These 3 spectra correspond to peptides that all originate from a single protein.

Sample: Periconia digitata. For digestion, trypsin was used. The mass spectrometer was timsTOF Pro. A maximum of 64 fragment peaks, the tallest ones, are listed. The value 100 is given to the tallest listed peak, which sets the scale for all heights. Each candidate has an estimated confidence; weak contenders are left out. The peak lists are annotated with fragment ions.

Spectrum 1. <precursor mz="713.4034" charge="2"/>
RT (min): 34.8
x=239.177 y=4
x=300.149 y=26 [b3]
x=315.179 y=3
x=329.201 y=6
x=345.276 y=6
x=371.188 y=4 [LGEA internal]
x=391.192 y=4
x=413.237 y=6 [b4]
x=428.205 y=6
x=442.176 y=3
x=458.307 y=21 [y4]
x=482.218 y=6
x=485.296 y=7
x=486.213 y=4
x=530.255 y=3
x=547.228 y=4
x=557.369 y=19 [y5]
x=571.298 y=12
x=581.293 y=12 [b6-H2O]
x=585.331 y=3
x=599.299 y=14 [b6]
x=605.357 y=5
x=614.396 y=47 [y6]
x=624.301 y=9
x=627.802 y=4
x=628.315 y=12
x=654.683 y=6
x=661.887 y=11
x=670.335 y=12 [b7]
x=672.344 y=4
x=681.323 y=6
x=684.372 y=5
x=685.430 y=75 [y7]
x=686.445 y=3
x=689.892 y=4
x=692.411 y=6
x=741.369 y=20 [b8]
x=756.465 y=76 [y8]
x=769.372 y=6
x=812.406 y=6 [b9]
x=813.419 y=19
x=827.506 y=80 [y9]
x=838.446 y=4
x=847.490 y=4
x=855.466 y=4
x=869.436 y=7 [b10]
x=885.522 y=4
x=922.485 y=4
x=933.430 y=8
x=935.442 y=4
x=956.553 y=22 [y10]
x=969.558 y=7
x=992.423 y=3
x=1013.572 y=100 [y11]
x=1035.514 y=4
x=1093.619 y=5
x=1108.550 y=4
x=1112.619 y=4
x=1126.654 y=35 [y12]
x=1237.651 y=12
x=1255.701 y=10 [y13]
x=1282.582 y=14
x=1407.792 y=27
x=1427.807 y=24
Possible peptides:
- GIELGEAAAGVGLLR (confidence 99%)

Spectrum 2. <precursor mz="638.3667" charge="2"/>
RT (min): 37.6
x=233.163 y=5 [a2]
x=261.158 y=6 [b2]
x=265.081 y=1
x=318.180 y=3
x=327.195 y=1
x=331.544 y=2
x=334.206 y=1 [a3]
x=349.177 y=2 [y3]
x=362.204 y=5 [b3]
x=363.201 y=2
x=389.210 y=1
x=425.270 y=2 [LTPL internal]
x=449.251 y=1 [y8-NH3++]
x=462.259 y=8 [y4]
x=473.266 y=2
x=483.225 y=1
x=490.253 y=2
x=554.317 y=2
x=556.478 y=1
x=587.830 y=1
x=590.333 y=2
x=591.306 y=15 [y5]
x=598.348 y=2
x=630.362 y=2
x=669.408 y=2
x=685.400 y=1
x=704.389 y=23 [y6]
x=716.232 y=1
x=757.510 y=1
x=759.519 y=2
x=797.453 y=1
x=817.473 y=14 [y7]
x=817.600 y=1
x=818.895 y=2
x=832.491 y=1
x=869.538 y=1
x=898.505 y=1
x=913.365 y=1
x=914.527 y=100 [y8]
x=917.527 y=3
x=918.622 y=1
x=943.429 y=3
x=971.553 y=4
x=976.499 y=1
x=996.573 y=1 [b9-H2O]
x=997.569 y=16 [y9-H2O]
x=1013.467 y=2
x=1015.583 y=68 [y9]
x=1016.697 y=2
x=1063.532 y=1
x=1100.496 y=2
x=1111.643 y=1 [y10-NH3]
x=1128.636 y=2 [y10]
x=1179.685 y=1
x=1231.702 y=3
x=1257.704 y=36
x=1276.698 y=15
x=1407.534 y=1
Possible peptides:
- FLTPLLELSSR (confidence 99%)

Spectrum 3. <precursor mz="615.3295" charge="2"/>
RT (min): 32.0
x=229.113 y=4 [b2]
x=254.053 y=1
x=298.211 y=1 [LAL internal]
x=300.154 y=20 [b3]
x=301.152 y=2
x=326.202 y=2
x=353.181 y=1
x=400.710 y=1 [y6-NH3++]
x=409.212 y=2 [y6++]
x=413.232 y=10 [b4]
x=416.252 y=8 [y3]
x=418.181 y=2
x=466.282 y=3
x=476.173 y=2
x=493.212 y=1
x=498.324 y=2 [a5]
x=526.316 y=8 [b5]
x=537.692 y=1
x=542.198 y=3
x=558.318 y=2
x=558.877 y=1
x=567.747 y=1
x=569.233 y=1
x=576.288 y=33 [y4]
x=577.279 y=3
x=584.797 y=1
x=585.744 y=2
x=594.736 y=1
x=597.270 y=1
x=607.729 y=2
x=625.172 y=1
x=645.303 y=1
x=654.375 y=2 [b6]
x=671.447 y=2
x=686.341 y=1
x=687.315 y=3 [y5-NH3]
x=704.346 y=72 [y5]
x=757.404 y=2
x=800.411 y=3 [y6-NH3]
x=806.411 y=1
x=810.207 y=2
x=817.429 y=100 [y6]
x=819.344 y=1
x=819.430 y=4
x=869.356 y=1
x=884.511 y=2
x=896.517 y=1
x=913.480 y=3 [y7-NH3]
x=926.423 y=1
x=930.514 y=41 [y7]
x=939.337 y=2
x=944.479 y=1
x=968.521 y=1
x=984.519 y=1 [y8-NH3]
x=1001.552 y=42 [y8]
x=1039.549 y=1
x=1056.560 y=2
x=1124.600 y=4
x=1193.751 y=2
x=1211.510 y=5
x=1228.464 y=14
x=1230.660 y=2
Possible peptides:
- DLALLQC(+57.02)QIR (confidence 99%)

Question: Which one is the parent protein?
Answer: Uncharacterized protein (PDIGIT_LOCUS7292, A0A9W4XQX5).

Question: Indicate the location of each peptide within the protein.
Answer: DLALLQCQIR (116-125), FLTPLLELSSR (657-667), GIELGEAAAGVGLLR (795-809).

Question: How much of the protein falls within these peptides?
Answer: Out of 837 residues, 36; that is 4%.